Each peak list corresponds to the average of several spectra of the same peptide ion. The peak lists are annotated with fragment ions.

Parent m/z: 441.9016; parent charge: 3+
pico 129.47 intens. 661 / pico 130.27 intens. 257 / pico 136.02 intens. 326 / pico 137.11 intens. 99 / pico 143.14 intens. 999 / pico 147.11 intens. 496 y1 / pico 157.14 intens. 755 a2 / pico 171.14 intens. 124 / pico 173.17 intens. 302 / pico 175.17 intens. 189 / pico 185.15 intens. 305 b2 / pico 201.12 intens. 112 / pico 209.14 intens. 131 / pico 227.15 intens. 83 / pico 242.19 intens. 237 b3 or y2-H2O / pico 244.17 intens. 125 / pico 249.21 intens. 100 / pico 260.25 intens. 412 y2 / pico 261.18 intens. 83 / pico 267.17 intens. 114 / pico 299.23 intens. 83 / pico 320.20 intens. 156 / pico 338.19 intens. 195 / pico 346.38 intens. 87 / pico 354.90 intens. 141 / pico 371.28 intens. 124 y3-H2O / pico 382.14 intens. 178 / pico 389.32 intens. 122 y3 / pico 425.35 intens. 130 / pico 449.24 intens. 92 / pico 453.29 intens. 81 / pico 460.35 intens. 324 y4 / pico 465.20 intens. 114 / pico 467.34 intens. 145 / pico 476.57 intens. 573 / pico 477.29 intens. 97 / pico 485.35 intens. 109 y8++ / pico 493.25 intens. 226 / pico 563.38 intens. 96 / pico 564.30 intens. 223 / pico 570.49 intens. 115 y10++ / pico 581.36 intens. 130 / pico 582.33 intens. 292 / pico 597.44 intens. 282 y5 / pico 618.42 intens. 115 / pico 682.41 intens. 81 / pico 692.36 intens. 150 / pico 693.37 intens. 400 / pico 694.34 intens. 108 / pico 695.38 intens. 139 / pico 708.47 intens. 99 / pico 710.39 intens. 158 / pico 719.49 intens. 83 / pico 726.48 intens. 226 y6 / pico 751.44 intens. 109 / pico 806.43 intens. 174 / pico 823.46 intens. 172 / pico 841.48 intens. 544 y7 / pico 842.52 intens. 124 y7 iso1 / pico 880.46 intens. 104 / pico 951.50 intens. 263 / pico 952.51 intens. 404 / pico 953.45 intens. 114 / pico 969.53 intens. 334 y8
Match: LAGIQDEHAELK, probability 0.99
Molecular formula: C57H94N16O20
Bond coverage: 9 of 11
Order not fixed by the main ion series: L1-A2, G3-I4

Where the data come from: Biological source: Zea mays. Precursor fragmentation: HCD. Fragment tolerance: 0.5 m/z.